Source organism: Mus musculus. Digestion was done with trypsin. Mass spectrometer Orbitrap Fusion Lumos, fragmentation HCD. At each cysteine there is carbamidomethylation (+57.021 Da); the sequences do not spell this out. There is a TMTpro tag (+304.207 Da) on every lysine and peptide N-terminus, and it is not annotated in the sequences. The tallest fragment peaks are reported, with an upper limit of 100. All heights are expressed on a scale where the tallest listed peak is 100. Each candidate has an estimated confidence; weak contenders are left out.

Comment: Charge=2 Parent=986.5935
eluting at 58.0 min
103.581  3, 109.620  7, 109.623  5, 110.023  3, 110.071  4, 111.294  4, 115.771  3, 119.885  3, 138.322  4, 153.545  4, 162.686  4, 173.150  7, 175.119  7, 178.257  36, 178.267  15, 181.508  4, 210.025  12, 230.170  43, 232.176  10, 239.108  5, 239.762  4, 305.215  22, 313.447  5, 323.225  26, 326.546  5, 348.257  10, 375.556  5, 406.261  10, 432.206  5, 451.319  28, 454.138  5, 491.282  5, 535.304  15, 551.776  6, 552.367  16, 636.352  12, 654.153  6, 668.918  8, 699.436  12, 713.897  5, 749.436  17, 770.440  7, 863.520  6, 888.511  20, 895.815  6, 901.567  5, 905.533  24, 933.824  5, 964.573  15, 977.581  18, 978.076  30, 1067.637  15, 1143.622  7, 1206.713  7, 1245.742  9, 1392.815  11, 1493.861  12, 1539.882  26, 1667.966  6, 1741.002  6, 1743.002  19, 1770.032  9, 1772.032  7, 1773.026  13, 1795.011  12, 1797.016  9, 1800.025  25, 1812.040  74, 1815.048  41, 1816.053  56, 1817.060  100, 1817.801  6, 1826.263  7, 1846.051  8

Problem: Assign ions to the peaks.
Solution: y1 at 451.319 | y2 at 552.367 | y3 at 699.436 | y7 at 1067.637 | y9^2 at 668.918 | b1 at 406.261 | b2 at 535.304 | b3 at 636.352 | b4 at 749.436 | b5 at 905.533 | y8-NH3 at 1206.713 | b5-NH3 at 888.511 | b8-NH3 at 1143.622 | precursor-H2O^2 at 977.581 | precursor-NH3^2 at 978.076 | tag ion at 305.215

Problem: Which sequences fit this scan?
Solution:
1. TETIRPASIFTK (0.99)